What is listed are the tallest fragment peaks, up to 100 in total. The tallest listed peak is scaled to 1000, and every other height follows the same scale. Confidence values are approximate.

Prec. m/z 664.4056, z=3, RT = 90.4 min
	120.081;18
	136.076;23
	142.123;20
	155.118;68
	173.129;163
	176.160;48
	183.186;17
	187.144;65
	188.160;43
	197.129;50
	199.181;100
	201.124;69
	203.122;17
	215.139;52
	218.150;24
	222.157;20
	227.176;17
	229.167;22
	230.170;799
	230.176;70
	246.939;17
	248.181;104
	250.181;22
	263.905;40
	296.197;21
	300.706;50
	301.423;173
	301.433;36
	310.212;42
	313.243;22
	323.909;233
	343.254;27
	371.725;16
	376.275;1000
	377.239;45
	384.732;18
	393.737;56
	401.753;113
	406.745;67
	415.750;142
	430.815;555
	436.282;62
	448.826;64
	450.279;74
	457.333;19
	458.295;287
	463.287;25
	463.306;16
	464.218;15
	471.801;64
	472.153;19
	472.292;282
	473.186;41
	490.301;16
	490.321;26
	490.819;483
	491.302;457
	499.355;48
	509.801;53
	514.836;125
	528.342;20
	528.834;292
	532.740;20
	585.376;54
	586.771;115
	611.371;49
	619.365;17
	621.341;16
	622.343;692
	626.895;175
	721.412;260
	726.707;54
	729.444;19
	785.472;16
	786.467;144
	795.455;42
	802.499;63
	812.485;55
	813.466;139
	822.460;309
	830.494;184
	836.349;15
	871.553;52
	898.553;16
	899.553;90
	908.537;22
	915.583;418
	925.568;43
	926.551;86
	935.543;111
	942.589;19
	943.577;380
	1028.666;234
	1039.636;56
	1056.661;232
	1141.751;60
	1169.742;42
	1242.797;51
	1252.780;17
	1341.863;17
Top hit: (+229.16)-LRETTIIITVMDK(+229.16)
Estimated confidence: 0.99
Could also be: -
PTMs: a TMT 6/10/11-plex tag on the N-terminus and a TMT 6/10/11-plex tag on K13
Molecular formula: C83[13C]8H161N19[15N]2O25S
Calculated mass: 1990.1902 Da
Error: +2.4 ppm
Cleavages seen: 11 of 12
Measured neutral mass: 1990.195 Da
Matched peaks:
376.275 → y1
230.170 → intact tag
622.343 → y3
491.302 → y2
915.583 → a6
943.577 → b6
822.460 → y5
528.834 → b7++
472.292 → b6++
721.412 → y4
1028.666 → a7
1056.661 → b7
830.494 → b5
626.895 → b9-H2O++
173.129 → int(TV-CO)
415.750 → b5++
813.466 → b5-NH3
935.543 → y6
199.181 → int(II-CO)
926.551 → b6-NH3
201.124 → int(TV)
406.745 → b5-H2O++
187.144 → int(TI-CO)
802.499 → a5
1141.751 → a8
1039.636 → b7-NH3
812.485 → b5-H2O
585.376 → b8++
215.139 → int(TI)
197.129 → int(TI-H2O)
611.371 → b3-NH3
499.355 → b2
925.568 → b6-H2O
1169.742 → b8
343.254 → b1
463.287 → b6-H2O++
250.181 → b2++
729.444 → b4
227.176 → int(II)
1252.780 → b9-H2O

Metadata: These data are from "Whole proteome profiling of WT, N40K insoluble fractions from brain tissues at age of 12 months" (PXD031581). The biological source of the sample is Mus musculus. Recorded for this sample: run type: fraction series; material: hippocampus; time: 12 months of age; extract: RIPA-insoluble fraction (8 M urea, 2% SDS); tmt mix: wild type and N40K transgenic; fraction: 25. The peptides result from digestion with trypsin. Acquisition: HCD on Q Exactive HF.